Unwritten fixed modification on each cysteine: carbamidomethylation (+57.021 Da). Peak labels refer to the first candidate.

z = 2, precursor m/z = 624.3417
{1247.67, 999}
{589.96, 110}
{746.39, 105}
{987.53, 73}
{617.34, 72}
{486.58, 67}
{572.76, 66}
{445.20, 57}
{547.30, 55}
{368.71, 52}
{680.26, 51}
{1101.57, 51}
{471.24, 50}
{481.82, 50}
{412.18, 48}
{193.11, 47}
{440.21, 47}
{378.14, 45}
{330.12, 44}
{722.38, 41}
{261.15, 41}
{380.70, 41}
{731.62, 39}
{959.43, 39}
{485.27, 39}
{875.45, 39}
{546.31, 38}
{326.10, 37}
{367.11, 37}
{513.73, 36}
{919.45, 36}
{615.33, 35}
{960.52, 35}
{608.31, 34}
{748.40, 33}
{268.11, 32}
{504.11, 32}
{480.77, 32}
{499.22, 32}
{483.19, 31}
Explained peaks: 1247.67: p, 746.39: b6, 987.53: b8, 617.34: b5, 1101.57: b9, 261.15: y2, 485.27: y4-NH3, 546.31: b4, 615.33: p-H2O²⁺
Possible identities:
  RIEFAEQINK - 99%
PTMs: none
Theoretical neutral mass: 1246.6670 Da
Precursor error: +1.5 ppm
Matched intensity: 51%
Bonds covered: 5 of 9
From protein: Pinin (PNN, Q9H307)
Protein positions: 271-280
Organism: Homo sapiens
Neutral mass: 1246.669 Da

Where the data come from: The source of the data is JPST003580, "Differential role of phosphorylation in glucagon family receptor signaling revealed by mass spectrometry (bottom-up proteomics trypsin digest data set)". Sample species: Homo sapiens. Digestion was done with trypsin.